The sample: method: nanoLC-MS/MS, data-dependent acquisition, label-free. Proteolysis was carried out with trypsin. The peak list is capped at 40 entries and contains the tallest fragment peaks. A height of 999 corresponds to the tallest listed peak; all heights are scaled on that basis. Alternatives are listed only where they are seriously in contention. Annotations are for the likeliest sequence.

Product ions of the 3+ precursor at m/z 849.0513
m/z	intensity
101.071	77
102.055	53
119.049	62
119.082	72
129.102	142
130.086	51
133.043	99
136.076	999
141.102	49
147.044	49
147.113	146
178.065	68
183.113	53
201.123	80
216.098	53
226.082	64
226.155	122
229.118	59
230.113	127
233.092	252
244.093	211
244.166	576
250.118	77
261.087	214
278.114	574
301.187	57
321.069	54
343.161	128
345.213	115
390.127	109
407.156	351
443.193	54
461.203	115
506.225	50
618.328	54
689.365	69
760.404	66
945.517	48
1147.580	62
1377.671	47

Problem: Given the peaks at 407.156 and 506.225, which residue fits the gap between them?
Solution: Subtraction gives 99.069, which matches the residue mass of valine (V) (99.068).

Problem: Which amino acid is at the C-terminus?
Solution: Lysine, symbol K.

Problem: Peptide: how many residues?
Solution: Residues: 21.

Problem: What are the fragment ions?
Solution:
147.113  y1 +K
244.166  y2 +P
345.213  y3 +T
618.328  y5 +C[Carbamidomethyl]L
689.365  y6 +A
760.404  y7 +A
945.517  y8 +K[Carbamidomethyl]
1147.580  y10 +SD
1377.671  y12 +TE
278.114  b2 +YN
407.156  b3 +E
506.225  b4 +V
129.102  y1-H2O
130.086  y1-NH3
226.155  y2-H2O
261.087  b2-NH3
390.127  b3-NH3
250.118  a2
201.123  internal EV-CO
216.098  internal NE-CO
226.082  internal NE-H2O
229.118  internal EV
230.113  internal TQ
244.093  internal NE
321.069  internal C[Carbamidomethyl]C[Carbamidomethyl]
343.161  internal NEV
101.071  imm(Q)
102.055  imm(E)
133.043  imm(C(cam))
136.076  imm(Y)

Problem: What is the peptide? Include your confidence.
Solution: YNEVLTQC[Carbamidomethyl]C[Carbamidomethyl]TESDK[Carbamidomethyl]AAC[Carbamidomethyl]LTPK (85%) or YNEVLTQC[Carbamidomethyl]C[Carbamidomethyl]TESD[Carbamidomethyl]KAAC[Carbamidomethyl]LTPK (5%)
Too few site-determining ions to place the modification firmly.

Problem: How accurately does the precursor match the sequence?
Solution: From the calculated m/z, 849.0504, an error of +1.0 ppm follows.

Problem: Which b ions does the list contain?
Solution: b2, b3 and b4.

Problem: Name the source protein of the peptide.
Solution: Albumin (Alb, P02770), residues 185 to 205.

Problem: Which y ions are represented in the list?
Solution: y1, y2, y3, y5, y6, y7, y8, y10 and y12.